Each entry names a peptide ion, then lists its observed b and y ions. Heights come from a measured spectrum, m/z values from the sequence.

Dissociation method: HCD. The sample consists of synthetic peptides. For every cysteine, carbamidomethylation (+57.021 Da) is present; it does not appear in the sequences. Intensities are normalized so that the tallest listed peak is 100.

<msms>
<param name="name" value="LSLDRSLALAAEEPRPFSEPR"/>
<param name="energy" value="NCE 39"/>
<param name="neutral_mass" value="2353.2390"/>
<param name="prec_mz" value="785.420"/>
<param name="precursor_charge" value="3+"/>
<ms2>
<peak mz="175.119" i="28" assignment="y1"/>
<peak mz="201.123" i="9" assignment="b2"/>
<peak mz="272.172" i="100" assignment="y2"/>
<peak mz="366.687" i="2" assignment="y6^2"/>
<peak mz="488.246" i="2" assignment="y4"/>
<peak mz="493.264" i="34" assignment="y8^2"/>
<peak mz="557.786" i="5" assignment="y9^2"/>
<peak mz="585.336" i="5" assignment="b5"/>
<peak mz="635.315" i="3" assignment="y5"/>
<peak mz="672.367" i="2" assignment="b6"/>
<peak mz="732.367" i="26" assignment="y6"/>
<peak mz="749.886" i="3" assignment="y13^2"/>
<peak mz="811.947" i="5" assignment="b15^2"/>
<peak mz="841.947" i="3" assignment="y15^2"/>
<peak mz="856.489" i="12" assignment="b8"/>
<peak mz="885.463" i="5" assignment="y16^2"/>
<peak mz="888.469" i="1" assignment="y7"/>
<peak mz="934.007" i="1" assignment="b17^2"/>
<peak mz="963.513" i="2" assignment="y17^2"/>
<peak mz="969.573" i="7" assignment="b9"/>
<peak mz="977.523" i="2" assignment="b18^2"/>
<peak mz="985.521" i="2" assignment="y8"/>
<peak mz="1040.610" i="4" assignment="b10"/>
<peak mz="1042.045" i="14" assignment="b19^2"/>
<peak mz="1111.647" i="4" assignment="b11"/>
<peak mz="1240.690" i="11" assignment="b12"/>
<peak mz="1369.732" i="14" assignment="b13"/>
</ms2>
</msms>

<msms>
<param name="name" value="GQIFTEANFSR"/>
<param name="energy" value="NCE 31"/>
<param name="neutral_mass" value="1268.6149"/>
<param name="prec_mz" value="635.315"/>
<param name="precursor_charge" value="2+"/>
<ms2>
<peak mz="175.119" i="4" assignment="y1"/>
<peak mz="186.087" i="100" assignment="b2"/>
<peak mz="262.151" i="4" assignment="y2"/>
<peak mz="299.171" i="23" assignment="b3"/>
<peak mz="409.219" i="4" assignment="y3"/>
<peak mz="446.240" i="2" assignment="b4"/>
<peak mz="523.262" i="8" assignment="y4"/>
<peak mz="547.287" i="1" assignment="b5"/>
<peak mz="594.299" i="25" assignment="y5"/>
<peak mz="723.342" i="26" assignment="y6"/>
<peak mz="824.390" i="70" assignment="y7"/>
<peak mz="971.458" i="97" assignment="y8"/>
<peak mz="1084.542" i="37" assignment="y9"/>
</ms2>
</msms>

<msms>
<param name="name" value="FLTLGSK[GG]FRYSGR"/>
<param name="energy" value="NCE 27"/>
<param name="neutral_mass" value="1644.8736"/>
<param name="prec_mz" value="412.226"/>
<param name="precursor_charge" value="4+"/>
<ms2>
<peak mz="261.160" i="7" assignment="b2"/>
<peak mz="319.672" i="2" assignment="y5^2"/>
<peak mz="362.207" i="3" assignment="b3"/>
<peak mz="372.197" i="3" assignment="y8^3"/>
<peak mz="391.204" i="2" assignment="y9^3"/>
<peak mz="393.206" i="13" assignment="y6^2"/>
<peak mz="428.898" i="5" assignment="y10^3"/>
<peak mz="462.581" i="2" assignment="y11^3"/>
<peak mz="482.236" i="1" assignment="y4"/>
<peak mz="514.275" i="5" assignment="y7^2"/>
<peak mz="557.791" i="27" assignment="y8^2"/>
<peak mz="586.302" i="100" assignment="y9^2"/>
<peak mz="642.844" i="27" assignment="y10^2"/>
<peak mz="693.368" i="11" assignment="y11^2"/>
</ms2>
</msms>